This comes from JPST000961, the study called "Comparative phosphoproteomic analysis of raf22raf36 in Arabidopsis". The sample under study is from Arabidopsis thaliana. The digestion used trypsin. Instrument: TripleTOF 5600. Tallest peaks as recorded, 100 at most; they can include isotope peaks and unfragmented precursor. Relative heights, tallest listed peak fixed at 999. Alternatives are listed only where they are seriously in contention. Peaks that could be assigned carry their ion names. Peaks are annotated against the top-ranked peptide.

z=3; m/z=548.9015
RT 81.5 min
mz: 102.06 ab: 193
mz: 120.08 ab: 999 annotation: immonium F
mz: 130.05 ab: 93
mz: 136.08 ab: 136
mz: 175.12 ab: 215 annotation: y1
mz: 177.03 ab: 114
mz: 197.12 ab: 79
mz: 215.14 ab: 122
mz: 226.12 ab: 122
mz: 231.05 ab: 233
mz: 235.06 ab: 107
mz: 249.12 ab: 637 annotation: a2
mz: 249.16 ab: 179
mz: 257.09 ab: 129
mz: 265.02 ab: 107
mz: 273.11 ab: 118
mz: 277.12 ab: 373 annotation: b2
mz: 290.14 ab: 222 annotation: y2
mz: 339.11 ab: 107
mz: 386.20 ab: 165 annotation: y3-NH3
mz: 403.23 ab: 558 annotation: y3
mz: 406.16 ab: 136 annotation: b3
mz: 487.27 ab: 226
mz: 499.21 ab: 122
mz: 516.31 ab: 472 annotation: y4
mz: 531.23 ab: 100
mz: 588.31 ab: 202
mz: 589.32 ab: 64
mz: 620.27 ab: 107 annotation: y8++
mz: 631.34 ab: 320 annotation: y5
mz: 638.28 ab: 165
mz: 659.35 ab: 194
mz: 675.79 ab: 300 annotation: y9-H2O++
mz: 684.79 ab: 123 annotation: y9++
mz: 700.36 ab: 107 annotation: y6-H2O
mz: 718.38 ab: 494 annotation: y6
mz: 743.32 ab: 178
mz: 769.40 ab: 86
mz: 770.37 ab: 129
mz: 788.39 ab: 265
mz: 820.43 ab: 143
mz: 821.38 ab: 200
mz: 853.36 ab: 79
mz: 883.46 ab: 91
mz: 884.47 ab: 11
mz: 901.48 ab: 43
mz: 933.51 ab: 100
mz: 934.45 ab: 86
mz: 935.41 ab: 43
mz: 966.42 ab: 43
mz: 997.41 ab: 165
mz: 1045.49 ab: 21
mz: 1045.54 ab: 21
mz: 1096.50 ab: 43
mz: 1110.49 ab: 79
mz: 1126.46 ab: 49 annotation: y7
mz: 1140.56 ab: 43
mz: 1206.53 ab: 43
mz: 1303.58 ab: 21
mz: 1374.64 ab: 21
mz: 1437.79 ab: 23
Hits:
#1 FEELC[+305.0682]SDLLDR: 0.85
#2 something else: 0.15
Modifications: glutathionylation on C5 | Calculated monoisotopic mass: 1643.6807 Da | Error: +1.2 ppm | Explained intensity: 52% | Bond coverage: 9 of 10 | Order not shown by the fragments: F1-E2